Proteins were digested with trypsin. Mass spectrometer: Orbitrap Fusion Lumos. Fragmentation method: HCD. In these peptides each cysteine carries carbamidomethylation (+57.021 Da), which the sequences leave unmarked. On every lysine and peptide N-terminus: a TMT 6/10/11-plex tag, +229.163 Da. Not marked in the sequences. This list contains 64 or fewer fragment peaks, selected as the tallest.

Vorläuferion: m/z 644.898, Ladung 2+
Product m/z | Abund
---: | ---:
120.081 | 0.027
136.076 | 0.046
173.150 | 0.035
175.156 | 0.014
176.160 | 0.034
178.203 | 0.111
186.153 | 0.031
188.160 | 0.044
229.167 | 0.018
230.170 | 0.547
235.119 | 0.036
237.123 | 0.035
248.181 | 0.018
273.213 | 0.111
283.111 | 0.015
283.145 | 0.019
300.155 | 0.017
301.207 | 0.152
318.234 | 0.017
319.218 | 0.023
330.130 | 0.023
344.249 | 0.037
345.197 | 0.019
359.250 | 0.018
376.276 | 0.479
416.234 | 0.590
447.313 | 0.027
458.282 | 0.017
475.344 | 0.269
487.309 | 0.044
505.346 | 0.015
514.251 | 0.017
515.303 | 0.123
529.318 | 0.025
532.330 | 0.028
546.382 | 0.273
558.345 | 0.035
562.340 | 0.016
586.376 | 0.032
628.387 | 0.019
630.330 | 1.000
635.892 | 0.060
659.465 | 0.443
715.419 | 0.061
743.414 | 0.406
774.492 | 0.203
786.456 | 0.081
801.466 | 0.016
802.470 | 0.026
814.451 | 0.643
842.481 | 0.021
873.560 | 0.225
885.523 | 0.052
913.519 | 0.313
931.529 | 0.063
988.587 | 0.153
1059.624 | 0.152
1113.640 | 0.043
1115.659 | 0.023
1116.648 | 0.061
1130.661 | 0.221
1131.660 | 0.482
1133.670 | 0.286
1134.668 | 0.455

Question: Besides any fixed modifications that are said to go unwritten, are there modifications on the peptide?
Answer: No, none.

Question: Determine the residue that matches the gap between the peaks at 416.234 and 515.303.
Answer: The residue matching the gap of 99.069 is valine (V), residue mass 99.068.

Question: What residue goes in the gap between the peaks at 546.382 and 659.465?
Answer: Peak-to-peak difference 113.083; matches leucine or isoleucine (L/I), residue mass 113.084.

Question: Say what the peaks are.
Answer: 376.276 = y1 +K | 475.344 = y2 +V | 546.382 = y3 +A | 659.465 = y4 +L | 774.492 = y5 +D | 873.560 = y6 +V | 988.587 = y7 +D | 301.207 = b1 +A | 416.234 = b2 +D | 515.303 = b3 +V | 630.330 = b4 +D | 743.414 = b5 +L | 814.451 = b6 +A | 913.519 = b7 +V | 359.250 = y1-NH3 | 273.213 = a1 | 487.309 = a3 | 715.419 = a5 | 786.456 = a6 | 885.523 = a7 | 635.892 = p-H2O^2+ | 300.155 = int. DLA | 330.130 = int. DVD | 230.170 = tag ion

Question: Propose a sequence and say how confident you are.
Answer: ADVDLAVK 0.99

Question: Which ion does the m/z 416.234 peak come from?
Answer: The peak at m/z 416.234 is assigned to b2, which represents the first 2 residues (AD), charge 1+.

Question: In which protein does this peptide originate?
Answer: Aldehyde dehydrogenase X, mitochondrial (Aldh1b1, Q9CZS1), residues 76 to 83.